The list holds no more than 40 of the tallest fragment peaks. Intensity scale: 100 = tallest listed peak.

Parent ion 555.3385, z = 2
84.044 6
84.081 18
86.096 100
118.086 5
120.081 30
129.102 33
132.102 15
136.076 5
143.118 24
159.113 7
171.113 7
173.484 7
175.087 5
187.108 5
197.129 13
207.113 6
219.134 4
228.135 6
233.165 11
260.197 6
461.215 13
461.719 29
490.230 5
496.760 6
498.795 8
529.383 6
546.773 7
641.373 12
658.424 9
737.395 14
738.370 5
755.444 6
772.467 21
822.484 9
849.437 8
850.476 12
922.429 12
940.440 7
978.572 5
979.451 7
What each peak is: 132.102 = y1 | 260.197 = y2 | 529.383 = y4 | 658.424 = y5 | 772.467 = y6 | 737.395 = b6 | 850.476 = b7 | 978.572 = b8 | 755.444 = y6-NH3 | 207.113 = b2-H2O | 84.044 = a1 | 197.129 = a2 | 822.484 = a7 | 228.135 = internal-LN | 84.081 = imm(K-NH3) | 86.096 = imm(L/I)
Sequence: (-17.03)-QLLNERIKL
Match probability: 99%
Mods: cyclisation to pyroglutamate on the N-terminus
Elemental formula: C50H88N14O14
Bonds covered: 6 of 8
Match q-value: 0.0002
Protein's organism: Homo sapiens
Neutral mass: 1108.662 Da

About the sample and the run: The origin of the sample is Homo sapiens. Experimental condition: run type: fraction series; strain: SK-N-MC expressing HLA-A*02:01; material: cells; health: Ewing sarcoma; treatment: interferon gamma; dose: 100 IU/mL; time: 24 h; extract: HLA class I peptides (bb7.2 immunoprecipitation); fraction: 2. Keep in mind that nobody digested this sample with a protease before measuring it. The instrument in this experiment was Orbitrap Fusion; ions were fragmented by HCD.